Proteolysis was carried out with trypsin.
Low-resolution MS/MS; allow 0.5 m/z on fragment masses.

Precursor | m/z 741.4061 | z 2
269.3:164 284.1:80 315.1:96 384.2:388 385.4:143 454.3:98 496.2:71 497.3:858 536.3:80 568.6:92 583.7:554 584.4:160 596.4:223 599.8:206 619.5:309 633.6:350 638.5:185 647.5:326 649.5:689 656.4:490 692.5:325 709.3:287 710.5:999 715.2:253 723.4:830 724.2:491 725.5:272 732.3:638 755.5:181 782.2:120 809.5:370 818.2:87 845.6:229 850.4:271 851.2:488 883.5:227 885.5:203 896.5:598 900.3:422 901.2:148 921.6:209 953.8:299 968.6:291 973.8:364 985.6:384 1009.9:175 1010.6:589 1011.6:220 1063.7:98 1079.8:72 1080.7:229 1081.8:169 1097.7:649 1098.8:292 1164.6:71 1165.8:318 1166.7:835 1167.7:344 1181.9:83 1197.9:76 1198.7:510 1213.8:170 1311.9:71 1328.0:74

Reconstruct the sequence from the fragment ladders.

With a charge of 2+, the precursor at m/z 741.4061 amounts to 1480.798 Da as a neutral molecule.

For the y series, read from the C-terminus and start from water plus a proton (19.018):
y2 269.3: +250.3 = maybe H + L/I, or S + Y; order not shown
y3 384.2: +114.9 = D
y4 497.3: +113.1 = L/I
y5 596.4: +99.1 = V
y6 710.5: +114.1 = N
y7 809.5: +99.0 = V
y8 896.5: +87.0 = S
y9 1010.6: +114.1 = N
y10 1097.7: +87.1 = S
y11 1198.7: +101.0 = T
y12 1311.9: +113.2 = L/I
Step from the last y ion to MH+: 169.9 = maybe A + V, or G + L/I; order not shown

Take a proton (1.007) as the start and read the b series from the N-terminus:
b? 284.1: +283.1 = maybe P + W; order not shown
b? 985.6: +701.5 = an unassigned stretch
b? 1213.8: +228.2 = maybe D + L/I, or E + V, or M + P, or N + N; order not shown
MH+ - H2O - last b ion: 250.0 = maybe H + L/I, or S + Y; order not shown

Together the steps give [169.9 Da]LTSNSVNVLD[250.3 Da], with each open stretch written as its mass. Each L may be isoleucine.

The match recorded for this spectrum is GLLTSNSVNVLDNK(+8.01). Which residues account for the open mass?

GL weighs 170.106, for the gap of 169.9.
NK(+8.01) weighs 250.152, for the gap of 250.3.
The peptide's calculated mass is 1480.798 Da.

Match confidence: confident
Interpreted peaks: y2 at 269.3; y3 at 384.2; y4 at 497.3; y5 at 596.4; y6 at 710.5; y7 at 809.5; y8 at 896.5; y9 at 1010.6; y10 at 1097.7; y11 at 1198.7; y11^2 at 599.8; y12 at 1311.9; b3 at 284.1; b10 at 985.6; b12 at 1213.8; y10-18 at 1079.8; b5-18 at 454.3; b8-17 at 755.5; b10-17 at 968.6; b11-18 at 1080.7; y12^2 or b7-17 at 656.4; precursor-18^2 at 732.3; y9+i at 1011.6; b11-18+i at 1081.8; y10+i at 1098.8